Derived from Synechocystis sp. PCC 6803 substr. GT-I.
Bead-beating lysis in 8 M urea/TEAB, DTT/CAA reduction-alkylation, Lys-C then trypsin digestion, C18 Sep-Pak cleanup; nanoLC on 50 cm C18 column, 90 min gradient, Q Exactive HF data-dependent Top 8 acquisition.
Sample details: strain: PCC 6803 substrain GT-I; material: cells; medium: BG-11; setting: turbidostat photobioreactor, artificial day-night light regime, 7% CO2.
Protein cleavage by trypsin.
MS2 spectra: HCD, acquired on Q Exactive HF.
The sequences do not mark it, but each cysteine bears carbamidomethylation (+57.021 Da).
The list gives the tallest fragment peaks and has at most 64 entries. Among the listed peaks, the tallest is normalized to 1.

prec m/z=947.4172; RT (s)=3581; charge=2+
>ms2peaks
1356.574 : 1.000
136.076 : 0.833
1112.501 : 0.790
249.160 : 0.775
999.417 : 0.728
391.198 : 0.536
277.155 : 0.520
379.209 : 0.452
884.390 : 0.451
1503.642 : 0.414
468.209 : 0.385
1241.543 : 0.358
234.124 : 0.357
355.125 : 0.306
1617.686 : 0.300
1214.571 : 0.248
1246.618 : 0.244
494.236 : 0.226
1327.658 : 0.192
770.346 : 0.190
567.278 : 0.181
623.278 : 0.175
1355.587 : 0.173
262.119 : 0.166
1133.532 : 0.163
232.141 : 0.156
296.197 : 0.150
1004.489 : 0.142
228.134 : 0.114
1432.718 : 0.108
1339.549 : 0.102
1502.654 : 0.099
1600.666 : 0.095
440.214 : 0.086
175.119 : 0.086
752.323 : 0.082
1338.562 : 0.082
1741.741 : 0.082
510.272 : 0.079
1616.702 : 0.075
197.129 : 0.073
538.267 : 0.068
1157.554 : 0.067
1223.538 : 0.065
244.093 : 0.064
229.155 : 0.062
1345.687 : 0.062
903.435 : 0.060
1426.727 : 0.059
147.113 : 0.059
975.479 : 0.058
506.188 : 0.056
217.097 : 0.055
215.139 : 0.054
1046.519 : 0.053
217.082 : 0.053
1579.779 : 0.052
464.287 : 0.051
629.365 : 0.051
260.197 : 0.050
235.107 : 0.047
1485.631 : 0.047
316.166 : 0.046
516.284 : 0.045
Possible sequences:
1. YLNFN[+0.9840]EIDNFEDFGR [99%]
Theoretical neutral mass: 1892.8217 Da | Precursor mass error: -1.0 ppm | Cleavages seen: 13 of 14 | Source protein: Aconitate hydratase B (acnB, P74582) | Location: 833-847 | Species: Synechocystis sp. | Precursor neutral mass: 1892.820 Da
Matched peaks: [(136.076, "Y immonium"), (175.119, "y1"), (228.134, "internal LN"), (232.141, "y2"), (234.124, "internal NF-CO"), (249.160, "a2"), (262.119, "internal NF"), (277.155, "b2"), (379.209, "y3"), (391.198, "b3"), (494.236, "y4"), (506.188, "internal NFN[+0.9840]E"), (510.272, "a4"), (538.267, "b4"), (623.278, "y5"), (752.323, "y12²⁺"), (770.346, "y6"), (884.390, "y7"), (999.417, "y8"), (1112.501, "y9"), (1223.538, "y10-H2O"), (1241.543, "y10"), (1338.562, "y11-H2O"), (1339.549, "y11-NH3"), (1356.574, "y11"), (1485.631, "y12-H2O"), (1503.642, "y12"), (1600.666, "y13-NH3"), (1617.686, "y13")]